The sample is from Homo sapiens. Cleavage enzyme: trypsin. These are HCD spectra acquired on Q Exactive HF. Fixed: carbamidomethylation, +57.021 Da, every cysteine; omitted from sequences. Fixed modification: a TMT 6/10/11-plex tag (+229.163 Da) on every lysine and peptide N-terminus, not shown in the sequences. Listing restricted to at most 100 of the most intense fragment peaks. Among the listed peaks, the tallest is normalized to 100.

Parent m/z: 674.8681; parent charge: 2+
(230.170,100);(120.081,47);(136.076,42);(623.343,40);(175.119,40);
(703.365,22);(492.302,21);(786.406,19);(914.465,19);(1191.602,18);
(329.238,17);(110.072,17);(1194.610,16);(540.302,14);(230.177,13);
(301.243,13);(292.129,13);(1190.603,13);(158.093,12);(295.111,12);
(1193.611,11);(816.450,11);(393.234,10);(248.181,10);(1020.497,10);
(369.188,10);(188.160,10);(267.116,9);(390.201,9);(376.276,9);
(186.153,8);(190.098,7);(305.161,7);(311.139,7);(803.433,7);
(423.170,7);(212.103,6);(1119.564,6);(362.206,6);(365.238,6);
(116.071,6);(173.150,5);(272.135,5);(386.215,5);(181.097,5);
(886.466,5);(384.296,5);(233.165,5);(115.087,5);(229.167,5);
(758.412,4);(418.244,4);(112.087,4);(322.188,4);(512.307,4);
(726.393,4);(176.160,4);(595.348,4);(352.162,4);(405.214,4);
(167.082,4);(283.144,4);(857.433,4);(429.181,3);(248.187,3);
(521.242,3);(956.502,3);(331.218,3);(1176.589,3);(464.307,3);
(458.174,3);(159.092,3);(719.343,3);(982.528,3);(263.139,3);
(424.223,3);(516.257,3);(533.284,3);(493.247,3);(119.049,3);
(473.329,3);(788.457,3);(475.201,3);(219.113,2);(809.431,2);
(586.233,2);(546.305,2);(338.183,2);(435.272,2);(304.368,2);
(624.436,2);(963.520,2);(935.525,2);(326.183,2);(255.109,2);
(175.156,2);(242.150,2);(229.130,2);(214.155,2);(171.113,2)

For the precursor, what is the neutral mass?
Mass (neutral) 1347.722 Da, computed as (m/z − 1.00728) × 2.

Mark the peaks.
175.119 y1 | 322.188 y2 | 435.272 y3 | 726.393 y5 | 857.433 y6 | 1020.497 y7 | 329.238 b1 | 492.302 b2 | 623.343 b3 | 786.406 b4 | 914.465 b5 | 158.093 y1-NH3 | 305.161 y2-NH3 | 418.244 y3-NH3 | 546.305 y4-NH3 | 301.243 a1 | 464.307 a2 | 595.348 a3 | 758.412 a4 | 886.466 a5 | 405.214 YQL internal | 423.170 MYQ internal | 458.174 YMY internal | 586.233 YMYQ internal | 112.087 imm R-NH3 | 120.081 imm F | 136.076 imm Y | 230.170 cleaved tag

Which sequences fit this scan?
VYMYQLFR
Confidence in the match: 99%
Runners-up: none

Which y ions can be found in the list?
y1, y2, y3, y5, y6 and y7.

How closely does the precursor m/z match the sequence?
The error is +0.3 ppm relative to the theoretical m/z of 674.8679.